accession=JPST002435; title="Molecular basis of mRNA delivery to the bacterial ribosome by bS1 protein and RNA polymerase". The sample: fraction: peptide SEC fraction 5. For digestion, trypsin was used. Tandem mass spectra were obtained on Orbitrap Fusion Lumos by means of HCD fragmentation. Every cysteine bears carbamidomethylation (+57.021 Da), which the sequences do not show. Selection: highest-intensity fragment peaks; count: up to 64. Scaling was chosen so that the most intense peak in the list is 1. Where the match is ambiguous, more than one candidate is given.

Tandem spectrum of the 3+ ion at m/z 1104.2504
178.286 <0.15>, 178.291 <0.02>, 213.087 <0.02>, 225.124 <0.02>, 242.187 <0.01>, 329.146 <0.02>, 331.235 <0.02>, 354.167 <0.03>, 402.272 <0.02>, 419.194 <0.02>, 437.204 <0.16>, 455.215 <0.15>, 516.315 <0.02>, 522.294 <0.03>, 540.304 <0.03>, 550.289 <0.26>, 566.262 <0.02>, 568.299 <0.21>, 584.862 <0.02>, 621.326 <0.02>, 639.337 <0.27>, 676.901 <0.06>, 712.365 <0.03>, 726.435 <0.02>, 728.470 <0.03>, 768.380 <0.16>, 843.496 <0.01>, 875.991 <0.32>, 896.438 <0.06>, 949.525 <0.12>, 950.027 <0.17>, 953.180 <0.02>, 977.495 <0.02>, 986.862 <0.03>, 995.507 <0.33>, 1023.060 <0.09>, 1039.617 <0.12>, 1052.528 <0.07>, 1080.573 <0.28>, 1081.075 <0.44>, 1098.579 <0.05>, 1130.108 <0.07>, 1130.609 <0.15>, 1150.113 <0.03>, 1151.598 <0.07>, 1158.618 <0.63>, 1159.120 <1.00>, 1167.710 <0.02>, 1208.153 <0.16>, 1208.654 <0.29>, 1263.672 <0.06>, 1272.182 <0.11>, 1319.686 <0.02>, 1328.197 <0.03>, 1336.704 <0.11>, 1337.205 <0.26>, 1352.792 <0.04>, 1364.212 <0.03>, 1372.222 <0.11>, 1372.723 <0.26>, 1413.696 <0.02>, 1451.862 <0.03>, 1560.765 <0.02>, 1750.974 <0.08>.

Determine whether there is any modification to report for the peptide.
Yes, cyclisation to pyroglutamate on the N-terminus.

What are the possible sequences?
[-17.0265]-QLETLAEQVGVDFFPSDVGQKPVDIVNAALK - 99%

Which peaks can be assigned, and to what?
{"y22 2+ 13C": 1159.120, "y22 2+": 1158.618, "y20 2+ 13C": 1081.075, "b9": 995.507, "y17 2+": 875.991, "y23 2+ 13C": 1208.654, "y20 2+": 1080.573, "b6": 639.337, "b5-H2O": 550.289, "y25 2+ 13C": 1337.205, "y26 2+ 13C": 1372.723, "b5": 568.299, "y18 2+ 13C": 950.027, "b4-H2O": 437.204, "y23 2+": 1208.153, "b7": 768.380, "b4": 455.215, "y21 2+ 13C": 1130.609, "y18 2+": 949.525, "y10": 1039.617, "y26 2+": 1372.222, "y25 2+": 1336.704, "y24 2+": 1272.182, "y19 2+": 1023.060, "y17": 1750.974, "b11": 1151.598, "y21 2+": 1130.108, "b10": 1052.528, "y13 2+": 676.901, "b8": 896.438, "y24-NH3 2+": 1263.672, "precursor-NH3 3+": 1098.579, "y13": 1352.792, "y14": 1451.862, "y7": 728.470, "y22-NH3 2+": 1150.113, "a5": 540.304, "y25-NH3 2+": 1328.197, "b3": 354.167, "y14 2+": 726.435, "b14": 1560.765, "b9-H2O": 977.495, "y5": 516.315, "internal-GVDF": 419.194, "b13": 1413.696, "b6-H2O": 621.326, "y11": 1167.710, "y3": 331.235, "b2": 225.124, "y4": 402.272, "internal-AEQ": 329.146, "y2-H2O": 242.187, "y8": 843.496}

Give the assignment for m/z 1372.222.
Ion y26 2+ is the peak at m/z 1372.222: the last 26 residues (AEQVGVDFFPSDVGQKPVDIVNAALK), charge 2+.

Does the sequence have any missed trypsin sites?
Missed cleavages: none.